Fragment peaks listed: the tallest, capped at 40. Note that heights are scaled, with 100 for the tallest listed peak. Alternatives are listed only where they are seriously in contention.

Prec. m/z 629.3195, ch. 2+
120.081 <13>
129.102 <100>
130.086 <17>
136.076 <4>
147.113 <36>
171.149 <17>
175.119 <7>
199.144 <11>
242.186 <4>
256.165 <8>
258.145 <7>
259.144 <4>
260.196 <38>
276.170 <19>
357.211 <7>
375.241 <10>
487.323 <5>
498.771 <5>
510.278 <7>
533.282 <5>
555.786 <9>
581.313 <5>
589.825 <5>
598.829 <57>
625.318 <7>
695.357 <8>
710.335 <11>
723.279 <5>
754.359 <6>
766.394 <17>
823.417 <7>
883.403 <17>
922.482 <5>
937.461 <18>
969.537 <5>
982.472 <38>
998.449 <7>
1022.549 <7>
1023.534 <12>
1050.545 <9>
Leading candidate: FKVEESYDLK (firm, 99%)
Theoretical neutral mass: 1256.6289 Da | Error: -3.5 ppm | Cleavages seen: 7 of 9 | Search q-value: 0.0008 | Protein: Serpin B3 (SERPINB3, P29508) | Position in protein: 287-296 | Taxon: Homo sapiens | Residues whose order the peaks leave open: S6-D8
Annotated peaks:
y1-H2O 129.10
y2 260.20
y8 982.47
y1 147.11
b2 276.17
y1-NH3 130.09
imm F 120.08
b3 375.24
y9²⁺ 555.79
y5 625.32
y3-H2O 357.21
b8 998.45
y6 754.36
y2-H2O 242.19
imm Y 136.08
b2-NH3 259.14

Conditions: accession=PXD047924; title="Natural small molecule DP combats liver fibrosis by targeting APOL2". Taxon: Homo sapiens. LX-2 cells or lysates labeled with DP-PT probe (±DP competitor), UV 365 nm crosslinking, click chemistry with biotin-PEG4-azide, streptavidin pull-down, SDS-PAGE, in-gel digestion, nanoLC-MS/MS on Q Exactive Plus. Recorded for this sample: strain: LX-2; material: hepatic stellate cells (live-cell labeling); comparison: 20 µM DP-PT probe versus 20 µM DP-PT probe plus 100 µM DP. Digestion of the proteins employed trypsin. Fragmentation = HCD.